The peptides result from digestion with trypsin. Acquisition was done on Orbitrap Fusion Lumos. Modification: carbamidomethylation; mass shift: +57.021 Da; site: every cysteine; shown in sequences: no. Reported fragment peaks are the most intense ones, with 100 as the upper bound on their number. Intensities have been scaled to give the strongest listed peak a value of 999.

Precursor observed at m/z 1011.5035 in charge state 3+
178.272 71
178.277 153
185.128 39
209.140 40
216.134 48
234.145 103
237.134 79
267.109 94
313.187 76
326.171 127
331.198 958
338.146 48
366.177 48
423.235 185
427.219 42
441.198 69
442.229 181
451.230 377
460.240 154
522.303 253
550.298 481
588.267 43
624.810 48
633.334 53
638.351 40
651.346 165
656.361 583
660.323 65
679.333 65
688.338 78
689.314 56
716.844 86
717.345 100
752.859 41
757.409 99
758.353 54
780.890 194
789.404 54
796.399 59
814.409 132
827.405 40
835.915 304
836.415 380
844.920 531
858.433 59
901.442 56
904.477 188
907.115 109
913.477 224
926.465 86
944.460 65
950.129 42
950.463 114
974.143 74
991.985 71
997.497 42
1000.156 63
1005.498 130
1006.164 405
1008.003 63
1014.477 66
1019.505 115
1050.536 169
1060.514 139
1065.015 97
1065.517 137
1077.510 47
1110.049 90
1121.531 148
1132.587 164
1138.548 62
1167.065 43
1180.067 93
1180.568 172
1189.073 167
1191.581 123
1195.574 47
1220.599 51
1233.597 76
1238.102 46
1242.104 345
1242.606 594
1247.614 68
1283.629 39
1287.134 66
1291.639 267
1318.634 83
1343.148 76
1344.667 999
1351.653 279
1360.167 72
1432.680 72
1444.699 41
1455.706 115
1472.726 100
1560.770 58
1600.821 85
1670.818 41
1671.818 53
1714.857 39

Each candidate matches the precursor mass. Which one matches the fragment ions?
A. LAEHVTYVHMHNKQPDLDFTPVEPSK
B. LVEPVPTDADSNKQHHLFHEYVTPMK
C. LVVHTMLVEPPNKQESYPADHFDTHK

Result: A, LAEHVTYVHMHNKQPDLDFTPVEPSK. b and y ion matches: 39 for A, 0 for B and 1 for C.

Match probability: 0.99
Matched peaks: b2 185.13 | internal-HV-CO 209.14 | y2-H2O 216.13 | y2 234.15 | internal-HV 237.13 | internal-EH 267.11 | y3-H2O 313.19 | internal-PDL 326.17 | y3 331.20 | internal-AEH 338.15 | internal-EHV 366.18 | a4 423.24 | internal-TPVE 427.22 | internal-PDLD 441.20 | y4-H2O 442.23 | b4 451.23 | y4 460.24 | a5 522.30 | b5 550.30 | internal-PDLDF 588.27 | b6-H2O 633.33 | y6-H2O 638.35 | b6 651.35 | y6 656.36 | internal-PDLDFT 689.31 | b12++ 716.84 | b12++ isotope 717.35 | y7 757.41 | b13++ 780.89 | b7-H2O 796.40 | b7 814.41 | b14-H2O++ 835.92 | b14-H2O++ isotope 836.42 | b14++ 844.92 | y8 904.48 | y23+++ 907.12 | b8 913.48 | y16++ 926.47 | y24+++ 950.13 | y24+++ isotope 950.46 | y17++ 991.99 | precursor-H2O+++ 1005.50 | y9 1019.51 | b9 1050.54 | y18++ 1060.51 | b18++ 1065.02 | b18++ isotope 1065.52 | y19++ 1110.05 | y10 1132.59 | b19++ 1138.55 | b20-H2O++ 1180.07 | b20-NH3++ 1180.57 | b20++ 1189.07 | y20++ 1191.58 | y21-NH3++ 1233.60 | y21++ 1242.10 | y21++ isotope 1242.61 | y11 1247.61 | b22++ 1287.13 | y22++ 1291.64 | b11 1318.63 | b23-NH3++ 1343.15 | y12 1344.67 | b23++ 1351.65 | y23++ 1360.17 | b12 1432.68 | y13-NH3 1455.71 | y13 1472.73 | b13 1560.77 | y14 1600.82 | b14-H2O 1670.82 | b14-NH3 1671.82 | y15 1714.86